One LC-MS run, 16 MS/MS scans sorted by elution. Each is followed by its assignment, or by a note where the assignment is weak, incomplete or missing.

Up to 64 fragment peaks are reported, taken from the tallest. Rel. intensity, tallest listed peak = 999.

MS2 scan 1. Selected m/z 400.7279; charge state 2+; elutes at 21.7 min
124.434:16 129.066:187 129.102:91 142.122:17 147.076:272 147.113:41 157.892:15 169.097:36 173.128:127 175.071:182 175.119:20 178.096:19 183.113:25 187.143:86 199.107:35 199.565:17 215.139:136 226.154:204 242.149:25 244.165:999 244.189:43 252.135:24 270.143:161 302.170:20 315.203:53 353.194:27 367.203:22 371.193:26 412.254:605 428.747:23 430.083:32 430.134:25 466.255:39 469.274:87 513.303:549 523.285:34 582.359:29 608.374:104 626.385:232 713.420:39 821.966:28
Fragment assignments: 147.113 -> y1 | 244.165 -> y2 | 315.203 -> y3 | 412.254 -> y4 | 513.303 -> y5 | 626.385 -> y6 | 713.420 -> y7 | 175.071 -> b2 | 129.102 -> y1-H2O | 226.154 -> y2-H2O | 608.374 -> y6-H2O | 270.143 -> b3-H2O | 371.193 -> b4-H2O | 147.076 -> a2 | 169.097 -> internal PA | 187.143 -> internal IT-CO | 199.107 -> internal TP | 215.139 -> internal IT | 302.170 -> internal SIT
Likeliest peptide: SSITPAPK, probability 99%
Molecular formula: C35H61N9O12
Calculated mass: 799.4440 Da
Mass error: -3.4 ppm
Cleavages seen: 7 of 7
Protein: AT-rich interactive domain-containing protein 3A (ARID3A, Q99856)

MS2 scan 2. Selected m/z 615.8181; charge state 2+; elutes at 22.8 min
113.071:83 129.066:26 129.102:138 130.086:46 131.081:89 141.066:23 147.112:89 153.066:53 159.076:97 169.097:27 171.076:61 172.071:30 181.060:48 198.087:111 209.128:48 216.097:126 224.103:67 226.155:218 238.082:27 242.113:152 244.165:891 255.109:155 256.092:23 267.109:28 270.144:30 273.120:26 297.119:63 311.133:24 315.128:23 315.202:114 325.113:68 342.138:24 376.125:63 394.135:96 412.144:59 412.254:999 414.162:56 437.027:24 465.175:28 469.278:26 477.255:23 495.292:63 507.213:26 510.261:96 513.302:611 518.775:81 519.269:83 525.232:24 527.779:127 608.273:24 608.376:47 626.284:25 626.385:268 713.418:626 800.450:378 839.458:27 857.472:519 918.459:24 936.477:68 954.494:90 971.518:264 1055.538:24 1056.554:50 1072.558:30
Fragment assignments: 147.112 -> y1 | 244.165 -> y2 | 315.202 -> y3 | 412.254 -> y4 | 513.302 -> y5 | 626.385 -> y6 | 713.418 -> y7 | 800.450 -> y8 | 857.472 -> y9 | 971.518 -> y10 | 1072.558 -> y11 | 159.076 -> b2 | 129.102 -> y1-H2O | 130.086 -> y1-NH3 | 226.155 -> y2-H2O | 495.292 -> y5-H2O | 608.376 -> y6-H2O | 839.458 -> y9-H2O | 954.494 -> y10-NH3 | 477.255 -> y10-H2O++ | 1055.538 -> y11-NH3 | 527.779 -> y11-H2O++ | 141.066 -> b2-H2O | 242.113 -> b3-H2O | 414.162 -> b5-NH3 | 131.081 -> a2 | 169.097 -> internal PA | 172.071 -> internal NG | 198.087 -> internal TN-H2O | 216.097 -> internal TN | 255.109 -> internal TNG-H2O | 270.144 -> internal TPA | 273.120 -> internal TNG
Likeliest peptide: ASTNGSSITPAPK, probability 99%
Molecular formula: C51H87N15O20
Calculated mass: 1229.6252 Da
Mass error: -2.9 ppm
Cleavages seen: 11 of 12
Protein: AT-rich interactive domain-containing protein 3A (ARID3A, Q99856)

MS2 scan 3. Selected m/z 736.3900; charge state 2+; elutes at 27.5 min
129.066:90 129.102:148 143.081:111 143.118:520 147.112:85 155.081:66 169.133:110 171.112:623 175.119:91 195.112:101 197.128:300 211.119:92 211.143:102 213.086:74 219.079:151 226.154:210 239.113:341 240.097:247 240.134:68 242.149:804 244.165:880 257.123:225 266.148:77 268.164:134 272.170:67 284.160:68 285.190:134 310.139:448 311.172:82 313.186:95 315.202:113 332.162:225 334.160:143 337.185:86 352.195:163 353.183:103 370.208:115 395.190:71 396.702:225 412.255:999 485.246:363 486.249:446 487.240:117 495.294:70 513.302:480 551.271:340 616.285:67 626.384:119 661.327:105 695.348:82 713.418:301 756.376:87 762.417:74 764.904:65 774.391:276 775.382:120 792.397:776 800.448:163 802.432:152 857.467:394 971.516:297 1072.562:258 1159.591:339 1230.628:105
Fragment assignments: 147.112 -> y1 | 244.165 -> y2 | 315.202 -> y3 | 412.255 -> y4 | 513.302 -> y5 | 626.384 -> y6 | 713.418 -> y7 | 800.448 -> y8 | 857.467 -> y9 | 971.516 -> y10 | 1072.562 -> y11 | 1159.591 -> y12 | 1230.628 -> y13 | 171.112 -> b2 | 242.149 -> b3 | 313.186 -> b4 | 129.102 -> y1-H2O | 226.154 -> y2-H2O | 495.294 -> y5-H2O | 143.118 -> a2 | 285.190 -> a4 | 143.081 -> internal AA | 266.148 -> internal PAP
Likeliest peptide: GLAASTNGSSITPAPK, probability 99%
Molecular formula: C62H106N18O23
Calculated mass: 1470.7678 Da
Mass error: -1.6 ppm
Cleavages seen: 14 of 15
Protein: AT-rich interactive domain-containing protein 3A (ARID3A, Q99856)

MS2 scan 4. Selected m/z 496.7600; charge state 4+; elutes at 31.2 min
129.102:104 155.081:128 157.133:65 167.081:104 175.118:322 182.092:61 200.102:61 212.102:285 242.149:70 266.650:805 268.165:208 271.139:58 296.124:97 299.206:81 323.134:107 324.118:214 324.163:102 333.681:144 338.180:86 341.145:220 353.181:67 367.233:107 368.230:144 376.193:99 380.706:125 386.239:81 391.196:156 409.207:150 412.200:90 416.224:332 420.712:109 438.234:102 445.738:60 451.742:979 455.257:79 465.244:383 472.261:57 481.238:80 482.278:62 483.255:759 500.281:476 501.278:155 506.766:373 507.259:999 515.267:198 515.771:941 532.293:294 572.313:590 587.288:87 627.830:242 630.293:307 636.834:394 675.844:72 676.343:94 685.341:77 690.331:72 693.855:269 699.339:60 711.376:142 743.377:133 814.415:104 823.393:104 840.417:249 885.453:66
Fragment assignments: 175.118 -> y1 | 532.293 -> y4 | 266.650 -> y4++ | 324.163 -> y5++ | 380.706 -> y6++ | 416.224 -> y7++ | 451.742 -> y8++ | 515.771 -> y9++ | 572.313 -> y10++ | 636.834 -> y11++ | 515.267 -> y4-NH3 | 630.293 -> y5-NH3 | 743.377 -> y6-NH3 | 814.415 -> y7-NH3 | 885.453 -> y8-NH3 | 506.766 -> y9-H2O++ | 507.259 -> y9-NH3++ | 627.830 -> y11-H2O++ | 271.139 -> b5-NH3++ | 155.081 -> internal PG | 200.102 -> internal QA | 242.149 -> internal LQ
Likeliest peptide: (carb)-RALSSPGELQAAIDSNRR, probability 99%
Molecular formula: C80H138N30O29
Calculated mass: 1983.0246 Da
Mass error: -6.9 ppm
Cleavages seen: 9 of 17
Protein: AT-rich interactive domain-containing protein 3C (ARID3C, A6NKF2)

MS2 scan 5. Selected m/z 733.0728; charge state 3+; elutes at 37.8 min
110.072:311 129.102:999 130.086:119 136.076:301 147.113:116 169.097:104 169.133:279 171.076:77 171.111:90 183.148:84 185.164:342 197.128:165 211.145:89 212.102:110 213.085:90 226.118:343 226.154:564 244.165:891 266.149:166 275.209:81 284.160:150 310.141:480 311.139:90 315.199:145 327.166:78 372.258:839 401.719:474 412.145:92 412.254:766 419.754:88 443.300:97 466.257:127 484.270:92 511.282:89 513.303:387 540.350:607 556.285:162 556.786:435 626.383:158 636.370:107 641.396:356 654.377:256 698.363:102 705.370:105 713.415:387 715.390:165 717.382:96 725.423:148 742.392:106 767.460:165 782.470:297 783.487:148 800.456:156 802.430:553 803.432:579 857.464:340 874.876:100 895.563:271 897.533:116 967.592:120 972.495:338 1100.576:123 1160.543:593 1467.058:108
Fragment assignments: 147.113 -> y1 | 244.165 -> y2 | 315.199 -> y3 | 412.254 -> y4 | 513.303 -> y5 | 626.383 -> y6 | 713.415 -> y7 | 800.456 -> y8 | 857.464 -> y9 | 972.495 -> y10 | 782.470 -> b8 | 895.563 -> b9 | 129.102 -> y1-H2O | 130.086 -> y1-NH3 | 226.154 -> y2-H2O | 211.145 -> b4-NH3++ | 266.149 -> internal PAP | 284.160 -> internal PVS
Likeliest peptide: KLPVSSLGLAASTN(deam)GSSITPAPK, probability 99%
Molecular formula: C96H165N25O33
Calculated mass: 2196.2002 Da
Mass error: -1.6 ppm
Cleavages seen: 12 of 22
Protein: AT-rich interactive domain-containing protein 3A (ARID3A, Q99856)

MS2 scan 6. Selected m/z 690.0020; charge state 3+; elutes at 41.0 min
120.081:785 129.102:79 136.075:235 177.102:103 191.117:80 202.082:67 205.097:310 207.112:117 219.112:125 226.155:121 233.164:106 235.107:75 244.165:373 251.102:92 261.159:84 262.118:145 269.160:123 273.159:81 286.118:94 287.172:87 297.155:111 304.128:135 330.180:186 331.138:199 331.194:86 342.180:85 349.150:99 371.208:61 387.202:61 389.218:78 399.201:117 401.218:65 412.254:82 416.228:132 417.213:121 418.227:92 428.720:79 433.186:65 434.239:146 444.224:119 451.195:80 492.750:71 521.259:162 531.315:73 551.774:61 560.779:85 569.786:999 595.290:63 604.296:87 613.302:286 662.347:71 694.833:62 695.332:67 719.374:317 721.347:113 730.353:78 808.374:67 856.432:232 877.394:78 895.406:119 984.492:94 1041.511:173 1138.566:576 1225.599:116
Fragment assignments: 244.165 -> y2 | 331.194 -> y3 | 418.227 -> y4 | 531.315 -> y5 | 662.347 -> y6 | 719.374 -> y7 | 856.432 -> y8 | 428.720 -> y8++ | 984.492 -> y10 | 492.750 -> y10++ | 1041.511 -> y11 | 521.259 -> y11++ | 1138.566 -> y12 | 569.786 -> y12++ | 1225.599 -> y13 | 613.302 -> y13++ | 694.833 -> y14++ | 730.353 -> y15++ | 205.097 -> b2 | 262.118 -> b3 | 349.150 -> b4 | 129.102 -> y1-H2O | 226.155 -> y2-H2O | 560.779 -> y12-H2O++ | 604.296 -> y13-H2O++ | 721.347 -> y15-H2O++ | 331.138 -> b4-H2O | 444.224 -> b5-H2O | 177.102 -> a2 | 191.117 -> internal FA-CO | 202.082 -> internal GGS | 207.112 -> internal AY-CO | 219.112 -> internal FA | 233.164 -> internal LF-CO | 235.107 -> internal AY | 251.102 -> internal YS | 261.159 -> internal LF | 120.081 -> F immonium | 136.075 -> Y immonium | 695.332 -> y14++ 13C
Likeliest peptide: FGGSLFAYSPGGAHGMLSSPK, probability 99%
Molecular formula: C94H138N24O27S
Calculated mass: 2066.9884 Da
Mass error: -2.0 ppm
Cleavages seen: 16 of 20
Protein: AT-rich interactive domain-containing protein 3A (ARID3A, Q99856)

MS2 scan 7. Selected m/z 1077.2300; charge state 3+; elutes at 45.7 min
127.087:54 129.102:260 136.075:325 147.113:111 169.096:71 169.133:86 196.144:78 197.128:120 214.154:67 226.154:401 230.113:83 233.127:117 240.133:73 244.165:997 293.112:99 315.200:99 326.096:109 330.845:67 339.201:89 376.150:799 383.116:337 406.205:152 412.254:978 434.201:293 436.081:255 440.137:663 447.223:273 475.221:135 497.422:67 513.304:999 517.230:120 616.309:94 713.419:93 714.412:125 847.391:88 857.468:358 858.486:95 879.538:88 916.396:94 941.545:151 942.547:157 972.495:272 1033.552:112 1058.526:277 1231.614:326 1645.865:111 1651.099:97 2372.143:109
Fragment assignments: 147.113 -> y1 | 244.165 -> y2 | 315.200 -> y3 | 412.254 -> y4 | 513.304 -> y5 | 713.419 -> y7 | 857.468 -> y9 | 1645.865 -> b17 | 129.102 -> y1-H2O | 226.154 -> y2-H2O | 169.096 -> a2 | 230.113 -> internal AAS
Likeliest peptide: (ac)-PGGAHGMLSSPKLPVSSLGLAASTNGSSITPAPK, probability 60%

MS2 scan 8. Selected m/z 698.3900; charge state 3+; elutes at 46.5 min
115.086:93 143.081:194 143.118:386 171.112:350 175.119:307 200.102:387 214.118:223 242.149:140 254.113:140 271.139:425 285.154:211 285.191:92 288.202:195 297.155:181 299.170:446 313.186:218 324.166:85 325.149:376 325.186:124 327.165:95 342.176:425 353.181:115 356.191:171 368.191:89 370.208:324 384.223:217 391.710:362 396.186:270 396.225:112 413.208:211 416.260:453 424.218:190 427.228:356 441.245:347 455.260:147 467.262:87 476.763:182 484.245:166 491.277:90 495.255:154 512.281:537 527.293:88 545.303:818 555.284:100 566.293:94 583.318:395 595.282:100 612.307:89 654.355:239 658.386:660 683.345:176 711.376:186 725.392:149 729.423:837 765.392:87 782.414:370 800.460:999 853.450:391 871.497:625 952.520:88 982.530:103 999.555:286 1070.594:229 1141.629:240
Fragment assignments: 175.119 -> y1 | 288.202 -> y2 | 416.260 -> y3 | 545.303 -> y4 | 658.386 -> y5 | 729.423 -> y6 | 800.460 -> y7 | 871.497 -> y8 | 999.555 -> y9 | 1070.594 -> y10 | 1141.629 -> y11 | 171.112 -> b2 | 299.170 -> b3 | 370.208 -> b4 | 441.245 -> b5 | 512.281 -> b6 | 583.318 -> b7 | 711.376 -> b8 | 782.414 -> b9 | 853.450 -> b10 | 952.520 -> b11 | 527.293 -> y4-H2O | 982.530 -> y9-NH3 | 491.277 -> y9-H2O++ | 353.181 -> b4-NH3 | 424.218 -> b5-NH3 | 495.255 -> b6-NH3 | 566.293 -> b7-NH3 | 765.392 -> b9-NH3 | 143.118 -> a2 | 115.086 -> internal AA-CO | 143.081 -> internal AA | 200.102 -> internal QA | 214.118 -> internal AAA | 242.149 -> internal QL | 271.139 -> internal QAA | 285.154 -> internal AAAA | 313.186 -> internal AAVA | 342.176 -> internal QAAA
Likeliest peptide: AVQAAAAQAAVAAQAAALEQLR, probability 90%
Molecular formula: C89H153N29O29
Calculated mass: 2092.1389 Da
Mass error: +4.4 ppm
Cleavages seen: 20 of 21
Protein: AT-rich interactive domain-containing protein 3A (ARID3A, Q99856)

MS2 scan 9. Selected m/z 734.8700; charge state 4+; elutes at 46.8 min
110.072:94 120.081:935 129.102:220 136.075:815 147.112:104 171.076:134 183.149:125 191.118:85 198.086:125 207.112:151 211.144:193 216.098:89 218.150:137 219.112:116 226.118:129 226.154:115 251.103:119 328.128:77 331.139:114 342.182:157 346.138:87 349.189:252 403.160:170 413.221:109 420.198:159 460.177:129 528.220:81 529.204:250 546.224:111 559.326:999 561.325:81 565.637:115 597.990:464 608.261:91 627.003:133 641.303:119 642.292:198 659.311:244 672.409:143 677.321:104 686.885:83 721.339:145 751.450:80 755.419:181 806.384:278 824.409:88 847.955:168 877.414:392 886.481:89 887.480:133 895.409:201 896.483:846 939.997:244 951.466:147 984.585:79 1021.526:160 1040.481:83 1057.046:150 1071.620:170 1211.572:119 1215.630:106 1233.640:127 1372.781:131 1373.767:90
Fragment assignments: 672.409 -> y7 | 984.585 -> y10 | 1071.620 -> y11 | 1372.781 -> y14 | 686.885 -> y14++ | 755.419 -> y15++ | 847.955 -> y18++ | 565.637 -> y18+++ | 896.483 -> y19++ | 597.990 -> y19+++ | 939.997 -> y20++ | 627.003 -> y20+++ | 1021.526 -> y21++ | 1057.046 -> y22++ | 216.098 -> b2 | 420.198 -> b4 | 677.321 -> b7 | 824.409 -> b8 | 887.480 -> y19-H2O++ | 198.086 -> b2-H2O | 346.138 -> b3-NH3 | 403.160 -> b4-NH3 | 460.177 -> b5-NH3 | 546.224 -> b6-H2O | 659.311 -> b7-H2O | 806.384 -> b8-H2O | 877.414 -> b9-H2O | 1040.481 -> b10-H2O | 183.149 -> internal LP-CO | 211.144 -> internal LP | 251.103 -> internal YS | 110.072 -> H immonium | 120.081 -> F immonium | 136.075 -> Y immonium
Likeliest peptide: QSFGGSLFAYSPGGAHGMLSSPKLPVSSLG, probability 90%
Molecular formula: C132H202N34O40S
Calculated mass: 2935.4538 Da
Mass error: -1.0 ppm
Cleavages seen: 13 of 29
Protein: AT-rich interactive domain-containing protein 3A (ARID3A, Q99856)

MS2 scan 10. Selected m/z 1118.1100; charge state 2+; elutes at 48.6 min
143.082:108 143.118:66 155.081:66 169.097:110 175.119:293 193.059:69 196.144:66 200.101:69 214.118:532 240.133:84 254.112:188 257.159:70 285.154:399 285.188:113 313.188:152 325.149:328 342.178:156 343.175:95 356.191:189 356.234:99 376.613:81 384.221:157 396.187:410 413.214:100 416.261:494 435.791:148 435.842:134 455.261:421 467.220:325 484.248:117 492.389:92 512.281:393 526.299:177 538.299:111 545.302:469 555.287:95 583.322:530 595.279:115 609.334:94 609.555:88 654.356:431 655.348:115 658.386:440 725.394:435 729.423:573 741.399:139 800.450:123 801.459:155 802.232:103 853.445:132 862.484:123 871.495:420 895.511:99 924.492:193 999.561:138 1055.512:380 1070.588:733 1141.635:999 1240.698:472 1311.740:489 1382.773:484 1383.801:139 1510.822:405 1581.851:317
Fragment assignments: 175.119 -> y1 | 416.261 -> y3 | 545.302 -> y4 | 658.386 -> y5 | 729.423 -> y6 | 800.450 -> y7 | 871.495 -> y8 | 999.561 -> y9 | 1070.588 -> y10 | 1141.635 -> y11 | 1240.698 -> y12 | 1311.740 -> y13 | 1382.773 -> y14 | 1510.822 -> y15 | 1581.851 -> y16 | 862.484 -> y18++ | 143.082 -> b2 | 214.118 -> b3 | 313.188 -> b4 | 512.281 -> b6 | 583.322 -> b7 | 654.356 -> b8 | 725.394 -> b9 | 853.445 -> b10 | 924.492 -> b11 | 200.101 -> internal QA | 285.154 -> internal AAAA | 342.178 -> internal QAAA
Likeliest peptide: AAAVQAAAAQAAVAAQAAALEQLR, probability 99%
Molecular formula: C95H163N31O31
Calculated mass: 2234.2131 Da
Mass error: -3.4 ppm
Cleavages seen: 20 of 23
Protein: AT-rich interactive domain-containing protein 3A (ARID3A, Q99856)

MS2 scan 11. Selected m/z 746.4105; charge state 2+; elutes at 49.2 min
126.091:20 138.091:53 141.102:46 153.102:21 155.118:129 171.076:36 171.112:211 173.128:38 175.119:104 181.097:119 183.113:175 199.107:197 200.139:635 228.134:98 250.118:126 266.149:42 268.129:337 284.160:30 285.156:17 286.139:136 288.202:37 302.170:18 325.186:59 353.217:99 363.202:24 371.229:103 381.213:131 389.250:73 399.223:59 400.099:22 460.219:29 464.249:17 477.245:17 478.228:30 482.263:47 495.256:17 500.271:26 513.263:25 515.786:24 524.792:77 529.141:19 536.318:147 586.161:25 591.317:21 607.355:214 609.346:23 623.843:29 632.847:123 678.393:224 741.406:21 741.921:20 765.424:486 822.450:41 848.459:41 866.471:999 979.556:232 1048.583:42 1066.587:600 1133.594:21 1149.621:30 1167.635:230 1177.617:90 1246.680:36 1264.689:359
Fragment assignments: 175.119 -> y1 | 288.202 -> y2 | 389.250 -> y3 | 536.318 -> y4 | 607.355 -> y5 | 678.393 -> y6 | 765.424 -> y7 | 866.471 -> y8 | 979.556 -> y9 | 1066.587 -> y10 | 1167.635 -> y11 | 1264.689 -> y12 | 632.847 -> y12++ | 228.134 -> b2 | 325.186 -> b3 | 513.263 -> b5 | 848.459 -> y8-H2O | 1048.583 -> y10-H2O | 524.792 -> y10-H2O++ | 1149.621 -> y11-H2O | 1246.680 -> y12-H2O | 623.843 -> y12-H2O++ | 495.256 -> b5-H2O | 200.139 -> a2 | 171.112 -> internal PT-CO | 181.097 -> internal PT-H2O | 199.107 -> internal PT | 268.129 -> internal PTS-H2O | 284.160 -> internal TSI-H2O | 286.139 -> internal PTS | 302.170 -> internal TSI | 399.223 -> internal LPTS | 500.271 -> internal PTSIT
Likeliest peptide: NLPTSITSAAFTLR, probability 99%
Molecular formula: C66H110N18O21
Calculated mass: 1490.8093 Da
Mass error: -1.9 ppm
Cleavages seen: 12 of 13

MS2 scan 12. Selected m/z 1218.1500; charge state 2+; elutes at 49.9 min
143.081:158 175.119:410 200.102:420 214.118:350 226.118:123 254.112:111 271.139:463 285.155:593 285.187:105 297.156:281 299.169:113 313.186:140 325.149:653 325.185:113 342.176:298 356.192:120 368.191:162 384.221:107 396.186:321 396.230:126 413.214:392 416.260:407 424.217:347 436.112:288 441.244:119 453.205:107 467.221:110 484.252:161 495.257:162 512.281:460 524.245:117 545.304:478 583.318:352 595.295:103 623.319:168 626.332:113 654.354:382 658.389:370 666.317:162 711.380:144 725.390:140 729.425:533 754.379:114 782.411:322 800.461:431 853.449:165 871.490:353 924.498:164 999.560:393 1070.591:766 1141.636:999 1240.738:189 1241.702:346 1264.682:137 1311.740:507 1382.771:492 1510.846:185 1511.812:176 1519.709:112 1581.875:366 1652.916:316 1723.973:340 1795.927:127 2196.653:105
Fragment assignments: 175.119 -> y1 | 416.260 -> y3 | 545.304 -> y4 | 658.389 -> y5 | 729.425 -> y6 | 800.461 -> y7 | 871.490 -> y8 | 999.560 -> y9 | 1070.591 -> y10 | 1141.636 -> y11 | 1311.740 -> y13 | 1382.771 -> y14 | 1510.846 -> y15 | 1581.875 -> y16 | 1652.916 -> y17 | 1723.973 -> y18 | 200.102 -> b2 | 271.139 -> b3 | 342.176 -> b4 | 413.214 -> b5 | 512.281 -> b6 | 711.380 -> b8 | 782.411 -> b9 | 853.449 -> b10 | 924.498 -> b11 | 254.112 -> b3-NH3 | 325.149 -> b4-NH3 | 396.186 -> b5-NH3 | 495.257 -> b6-NH3 | 623.319 -> b7-NH3 | 143.081 -> internal AA | 214.118 -> internal AAA | 285.155 -> internal AAAA | 299.169 -> internal AVQ | 313.186 -> internal AAAV
Likeliest peptide: AQAAAVQAAAAQAAVAAQAAALEQLR selected as M+1, probability 85%
Molecular formula: C103H176N34O34
Calculated mass: 2433.3088 Da
Cleavages seen: 21 of 25
Protein: AT-rich interactive domain-containing protein 3A (ARID3A, Q99856)

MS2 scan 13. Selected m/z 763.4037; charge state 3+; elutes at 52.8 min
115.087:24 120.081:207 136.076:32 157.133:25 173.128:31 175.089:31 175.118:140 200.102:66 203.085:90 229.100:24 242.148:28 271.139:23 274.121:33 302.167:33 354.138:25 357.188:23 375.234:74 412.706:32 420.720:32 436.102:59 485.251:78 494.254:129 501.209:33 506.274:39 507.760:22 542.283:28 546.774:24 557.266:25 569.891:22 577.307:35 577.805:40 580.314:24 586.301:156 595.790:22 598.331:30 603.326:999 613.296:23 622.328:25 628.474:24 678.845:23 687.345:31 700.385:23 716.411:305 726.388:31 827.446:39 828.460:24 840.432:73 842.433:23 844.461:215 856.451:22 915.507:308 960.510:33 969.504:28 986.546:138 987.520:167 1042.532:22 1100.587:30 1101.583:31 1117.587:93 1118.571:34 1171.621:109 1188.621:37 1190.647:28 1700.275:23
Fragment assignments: 175.118 -> y1 | 375.234 -> y3 | 506.274 -> y4 | 603.326 -> y5 | 302.167 -> y5++ | 716.411 -> y6 | 844.461 -> y7 | 915.507 -> y8 | 986.546 -> y9 | 1117.587 -> y10 | 1188.621 -> y11 | 357.188 -> b3 | 598.331 -> b5 | 726.388 -> b6 | 840.432 -> b7 | 420.720 -> b7++ | 494.254 -> b8++ | 1100.587 -> b9 | 1171.621 -> b10 | 687.345 -> b12++ | 586.301 -> y5-NH3 | 827.446 -> y7-NH3 | 580.314 -> b5-H2O | 485.251 -> b8-H2O++ | 542.283 -> b9-NH3++ | 577.307 -> b10-H2O++ | 577.805 -> b10-NH3++ | 678.845 -> b12-NH3++ | 175.089 -> internal AM-CO | 200.102 -> internal AQ | 203.085 -> internal AM | 229.100 -> internal PM | 242.148 -> internal LQ | 271.139 -> internal AAQ | 274.121 -> internal AMA | 120.081 -> F immonium | 1101.583 -> b9 13C
Likeliest peptide: Q(deam)RALQQNFLAMAAQLPMSIR, probability 98%
Molecular formula: C99H166N30O28S2
Calculated mass: 2287.1929 Da
Mass error: -1.6 ppm
Cleavages seen: 15 of 19
Protein: AT-rich interactive domain-containing protein 3A (ARID3A, Q99856)

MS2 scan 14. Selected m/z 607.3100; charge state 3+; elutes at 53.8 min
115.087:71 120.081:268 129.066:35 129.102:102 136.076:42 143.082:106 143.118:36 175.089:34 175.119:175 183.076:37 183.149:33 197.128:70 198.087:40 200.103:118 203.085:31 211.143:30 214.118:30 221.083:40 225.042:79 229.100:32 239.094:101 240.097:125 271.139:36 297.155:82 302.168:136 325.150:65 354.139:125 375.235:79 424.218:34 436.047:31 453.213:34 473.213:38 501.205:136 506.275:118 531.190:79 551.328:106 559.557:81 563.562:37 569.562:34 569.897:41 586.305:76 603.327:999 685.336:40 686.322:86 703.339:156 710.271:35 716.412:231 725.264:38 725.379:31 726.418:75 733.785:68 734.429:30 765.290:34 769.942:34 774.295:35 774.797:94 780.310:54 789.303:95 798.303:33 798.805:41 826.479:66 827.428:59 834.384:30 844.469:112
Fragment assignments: 175.119 -> y1 | 375.235 -> y3 | 506.275 -> y4 | 603.327 -> y5 | 302.168 -> y5++ | 716.412 -> y6 | 844.469 -> y7 | 703.339 -> b6 | 834.384 -> b7 | 586.305 -> y5-NH3 | 240.097 -> b2-H2O | 354.139 -> b3-H2O | 501.205 -> b4-H2O | 685.336 -> b6-H2O | 115.087 -> internal AA-CO | 143.082 -> internal AA | 175.089 -> internal AM-CO | 183.149 -> internal LP-CO | 200.103 -> internal AQ | 203.085 -> internal AM | 211.143 -> internal LP | 229.100 -> internal PM | 271.139 -> internal AAQ | 120.081 -> F immonium
Likeliest peptide: Q(deam)QNFLAMAAQLPMSIR, probability 50%; QQN(deam)FLAMAAQLPMSIR, probability 40%; QQ(deam)NFLAMAAQLPMSIR, probability 5%
Too few site-determining ions to place the modification firmly.
Protein: AT-rich interactive domain-containing protein 3A (ARID3A, Q99856)

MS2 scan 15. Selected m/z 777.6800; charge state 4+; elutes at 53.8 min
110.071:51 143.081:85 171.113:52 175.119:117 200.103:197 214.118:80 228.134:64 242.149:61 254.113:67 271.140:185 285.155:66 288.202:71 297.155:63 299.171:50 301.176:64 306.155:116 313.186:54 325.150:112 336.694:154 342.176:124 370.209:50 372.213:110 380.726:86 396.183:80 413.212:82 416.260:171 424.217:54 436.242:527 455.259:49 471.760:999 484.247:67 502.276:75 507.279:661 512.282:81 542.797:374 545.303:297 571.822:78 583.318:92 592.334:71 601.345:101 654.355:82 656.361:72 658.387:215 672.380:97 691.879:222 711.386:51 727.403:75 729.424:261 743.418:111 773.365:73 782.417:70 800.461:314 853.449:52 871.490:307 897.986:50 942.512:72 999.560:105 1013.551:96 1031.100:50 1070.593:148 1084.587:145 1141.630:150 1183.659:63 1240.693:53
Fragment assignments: 175.119 -> y1 | 288.202 -> y2 | 416.260 -> y3 | 545.303 -> y4 | 658.387 -> y5 | 729.424 -> y6 | 800.461 -> y7 | 871.490 -> y8 | 999.560 -> y9 | 1070.593 -> y10 | 1141.630 -> y11 | 1240.693 -> y12 | 897.986 -> y19++ | 143.081 -> a2 | 214.118 -> internal AAA | 242.149 -> internal VAA | 271.140 -> internal AAQ | 285.155 -> internal AAAA | 299.171 -> internal AVQ | 313.186 -> internal AAAV | 342.176 -> internal AAQA | 370.209 -> internal VAAQ | 110.071 -> H immonium
Likeliest peptide: (ac)-AGHPVVAAQAAAVQAAAAQAAVAAQAAALEQLR, probability 90%
Molecular formula: C134H223N43O42
Calculated mass: 3106.6636 Da
Mass error: +8.8 ppm
Cleavages seen: 13 of 32
Protein: AT-rich interactive domain-containing protein 3A (ARID3A, Q99856)

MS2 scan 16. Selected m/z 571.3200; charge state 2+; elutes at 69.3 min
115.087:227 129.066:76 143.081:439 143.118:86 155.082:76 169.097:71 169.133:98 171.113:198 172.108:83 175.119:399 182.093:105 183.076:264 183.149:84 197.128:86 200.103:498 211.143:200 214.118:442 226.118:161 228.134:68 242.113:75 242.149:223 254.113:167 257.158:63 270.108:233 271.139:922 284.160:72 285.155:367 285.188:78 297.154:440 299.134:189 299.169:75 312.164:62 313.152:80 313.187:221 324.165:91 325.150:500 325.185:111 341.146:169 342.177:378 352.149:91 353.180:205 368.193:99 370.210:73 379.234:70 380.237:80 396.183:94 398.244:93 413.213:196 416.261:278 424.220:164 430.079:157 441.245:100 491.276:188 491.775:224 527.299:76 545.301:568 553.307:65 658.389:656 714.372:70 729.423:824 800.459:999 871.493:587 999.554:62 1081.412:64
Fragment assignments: 175.119 -> y1 | 416.261 -> y3 | 545.301 -> y4 | 658.389 -> y5 | 729.423 -> y6 | 800.459 -> y7 | 871.493 -> y8 | 999.554 -> y9 | 143.081 -> b2 | 271.139 -> b3 | 342.177 -> b4 | 413.213 -> b5 | 491.276 -> y9-H2O++ | 254.113 -> b3-NH3 | 324.165 -> b4-H2O | 325.150 -> b4-NH3 | 396.183 -> b5-NH3 | 115.087 -> a2 | 172.108 -> internal AQ-CO | 200.103 -> internal AQ | 214.118 -> internal AAA | 242.149 -> internal QL | 491.775 -> y9-H2O++ 13C
Likeliest peptide: AAQAAALEQLR, probability 99%
Molecular formula: C48H84N16O16
Calculated mass: 1140.6251 Da
Mass error: +0.3 ppm
Cleavages seen: 8 of 10
Protein: AT-rich interactive domain-containing protein 3A (ARID3A, Q99856)

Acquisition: Organism(s): Homo sapiens. Fragmentation technique: HCD.